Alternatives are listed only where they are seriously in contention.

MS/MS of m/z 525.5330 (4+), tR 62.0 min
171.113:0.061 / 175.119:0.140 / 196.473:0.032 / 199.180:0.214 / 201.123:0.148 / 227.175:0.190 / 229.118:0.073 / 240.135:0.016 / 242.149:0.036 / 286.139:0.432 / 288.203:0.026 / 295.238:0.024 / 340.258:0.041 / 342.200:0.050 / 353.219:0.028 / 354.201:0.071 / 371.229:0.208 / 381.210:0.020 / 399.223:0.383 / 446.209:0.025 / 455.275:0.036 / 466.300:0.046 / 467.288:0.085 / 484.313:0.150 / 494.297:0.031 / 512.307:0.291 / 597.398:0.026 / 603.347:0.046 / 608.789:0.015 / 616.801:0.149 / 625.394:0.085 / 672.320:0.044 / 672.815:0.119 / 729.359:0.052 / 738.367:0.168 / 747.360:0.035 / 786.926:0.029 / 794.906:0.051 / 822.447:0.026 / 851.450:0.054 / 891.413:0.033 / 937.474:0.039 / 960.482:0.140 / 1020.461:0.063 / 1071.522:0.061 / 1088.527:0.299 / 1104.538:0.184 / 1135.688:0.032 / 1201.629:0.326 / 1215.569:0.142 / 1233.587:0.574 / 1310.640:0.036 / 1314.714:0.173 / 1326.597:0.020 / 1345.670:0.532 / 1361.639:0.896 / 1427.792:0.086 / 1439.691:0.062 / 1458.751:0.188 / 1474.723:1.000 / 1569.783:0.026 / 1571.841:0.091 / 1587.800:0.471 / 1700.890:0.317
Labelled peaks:
- b2, 171.113
- y1, 175.119
- internal IL-CO, 199.180
- internal DI-CO, 201.123
- internal IL, 227.175
- internal DI, 229.118
- internal LQ, 242.149
- b3, 286.139
- y2, 288.203
- internal ILI, 340.258
- internal DIL, 342.200
- a4, 371.229
- b4-H2O, 381.210
- b4, 399.223
- internal LQGR, 455.275
- a5, 484.313
- b5-H2O, 494.297
- b5, 512.307
- a6, 597.398
- b6, 625.394
- y9-NH3++, 672.815
- y10-NH3++, 729.359
- y6, 1020.461
- y8, 1233.587
- y9, 1361.639
- y10, 1474.723
- y11, 1587.800
- y12, 1700.890
Top hit: LGDILILQGRPC[+305.0682]QVIR - 0.85
Formula: C89H155N27O27S2; Calculated mass: 2098.1027 Da; Precursor error: +0.1 ppm; Matched intensity: 64%; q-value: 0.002; From protein: Translation elongation factor IF5A C-terminal domain-containing protein (SMACR_01601, A0A8S8ZZ67); Taxon: Sordaria macrospora; Residues whose order the peaks leave open: L1-G2, G9-R10, P11-V14

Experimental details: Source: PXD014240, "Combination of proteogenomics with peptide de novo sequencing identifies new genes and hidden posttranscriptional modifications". Sample source (organism): Sordaria macrospora. Conditions of this sample: strain: R19027 (wild type); genotype: wild type; genome: PRJNA391581; material: mycelium; time: 7 days; medium: BMM liquid medium; method: trypsin digestion, pH 8. The proteins underwent trypsin digestion.